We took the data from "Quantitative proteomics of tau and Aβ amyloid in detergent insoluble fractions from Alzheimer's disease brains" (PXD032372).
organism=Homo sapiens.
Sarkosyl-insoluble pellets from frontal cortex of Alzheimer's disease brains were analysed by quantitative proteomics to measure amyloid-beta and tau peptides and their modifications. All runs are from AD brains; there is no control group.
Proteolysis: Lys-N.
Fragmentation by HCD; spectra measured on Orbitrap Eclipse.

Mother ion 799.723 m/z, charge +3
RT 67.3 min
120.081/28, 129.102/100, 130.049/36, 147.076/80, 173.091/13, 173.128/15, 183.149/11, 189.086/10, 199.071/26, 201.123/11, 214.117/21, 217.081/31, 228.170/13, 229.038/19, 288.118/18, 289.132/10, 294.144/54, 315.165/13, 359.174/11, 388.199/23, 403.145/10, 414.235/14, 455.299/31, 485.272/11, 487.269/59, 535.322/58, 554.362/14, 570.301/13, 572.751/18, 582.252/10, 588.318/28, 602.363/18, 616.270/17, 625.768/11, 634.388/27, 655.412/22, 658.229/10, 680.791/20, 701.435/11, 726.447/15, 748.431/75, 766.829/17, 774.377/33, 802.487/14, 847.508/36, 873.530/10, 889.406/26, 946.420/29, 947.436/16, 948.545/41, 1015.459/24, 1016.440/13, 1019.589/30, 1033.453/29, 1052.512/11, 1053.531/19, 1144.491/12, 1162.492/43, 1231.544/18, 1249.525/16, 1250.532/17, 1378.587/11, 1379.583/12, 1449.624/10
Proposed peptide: KC[Carbamidomethyl]VVTGEDGSESEATVNVKIFQ (near certain, 99%)
Modified residues: carbamidomethylation on C2
Bonds covered: 18 of 21
Organism: Homo sapiens
Neutral mass: 2396.147 Da
Labelled peaks:
120.081/28 <imm(F)>, 129.102/100 <?>, 130.049/36 <y1-NH3>, 147.076/80 <y1>, 173.091/13 <AT internal>, 173.128/15 <VT-CO internal>, 183.149/11 <?>, 189.086/10 <SE-CO internal>, 199.071/26 <SE-H2O internal>, 201.123/11 <VT internal>, 214.117/21 <VN internal>, 217.081/31 <SE internal>, 228.170/13 <VK internal>, 229.038/19 <?>, 288.118/18 <TGE internal>, 289.132/10 <b2>, 294.144/54 <y2>, 315.165/13 <TVN internal>, 359.174/11 <C[Carbamidomethyl]VV internal>, 388.199/23 <b3>, 403.145/10 <TGED internal>, 414.235/14 <TVNV internal>, 455.299/31 <NVKI internal>, 485.272/11 <?>, 487.269/59 <b4>, 535.322/58 <y4>, 554.362/14 <?>, 570.301/13 <b5-H2O>, 572.751/18 <b11-H2O 2+>, 582.252/10 <?>, 588.318/28 <b5>, 602.363/18 <?>, 616.270/17 <b12-H2O 2+>, 625.768/11 <?>, 634.388/27 <y5>, 655.412/22 <?>, 658.229/10 <?>, 680.791/20 <b13-H2O 2+>, 701.435/11 <?>, 726.447/15 <?>, 748.431/75 <y6>, 766.829/17 <b15-H2O 2+>, 774.377/33 <b7>, 802.487/14 <?>, 847.508/36 <y7>, 873.530/10 <?>, 889.406/26 <b8>, 946.420/29 <b9>, 947.436/16 <y18-NH3 2+>, 948.545/41 <y8>, 1015.459/24 <b10-H2O>, 1016.440/13 <b10-NH3>, 1019.589/30 <y9>, 1033.453/29 <b10>, 1052.512/11 <b20 2+>, 1053.531/19 <?>, 1144.491/12 <b11-H2O>, 1162.492/43 <b11>, 1231.544/18 <b12-H2O>, 1249.525/16 <b12>, 1250.532/17 <b12 iso1>, 1378.587/11 <b13>, 1379.583/12 <b13 iso1>, 1449.624/10 <b14>